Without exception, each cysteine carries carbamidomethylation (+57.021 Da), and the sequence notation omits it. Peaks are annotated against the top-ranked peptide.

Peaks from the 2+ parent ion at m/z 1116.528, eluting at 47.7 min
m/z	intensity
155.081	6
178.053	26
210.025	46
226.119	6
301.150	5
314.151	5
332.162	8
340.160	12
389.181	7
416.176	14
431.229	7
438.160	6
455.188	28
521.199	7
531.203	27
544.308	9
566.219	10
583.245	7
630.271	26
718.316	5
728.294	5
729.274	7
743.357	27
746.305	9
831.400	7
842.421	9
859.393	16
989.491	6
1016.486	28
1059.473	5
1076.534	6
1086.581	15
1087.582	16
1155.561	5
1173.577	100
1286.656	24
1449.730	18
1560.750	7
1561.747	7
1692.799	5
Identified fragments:
  301.150 y3+ +N(-nh3)GK
  416.176 y4+ +D
  531.203 y5+ +D
  630.271 y6+ +V
  743.357 y7+ +I
  842.421 y8+ +V
  989.491 y9+ +F
  1076.534 y10+ +S
  1173.577 y11+ +P
  1286.656 y12+ +L
  1449.730 y13+ +Y
  1692.799 y15+ +DQ
  1016.486 y19++
  1059.473 b10+
  1155.561 y11-H2O+
  1560.750 y14-NH3+
  155.081 PG internal
  226.119 PGA internal
  314.151 PSF-H2O internal
  332.162 PSF internal
  340.160 PGAN internal
  431.229 PSFV internal
  455.188 PGAND internal
  521.199 NDQY internal
  544.308 PSFVI internal
  583.245 PGANDQ internal
  1561.747 y14-NH3+ M+1
Candidates:
1) AEPGANDQYLPSFVIVDDN(-nh3)GK, 0.75
Precursor neutral mass: 2231.041 Da

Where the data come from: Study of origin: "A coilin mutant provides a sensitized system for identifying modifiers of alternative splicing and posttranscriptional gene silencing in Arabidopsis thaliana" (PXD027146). The origin of the sample is Arabidopsis thaliana. The sample: strain: Col-0; material: seedlings; time: 2 weeks old. Protease used: trypsin. Mass spectrometer Q Exactive, fragmentation HCD.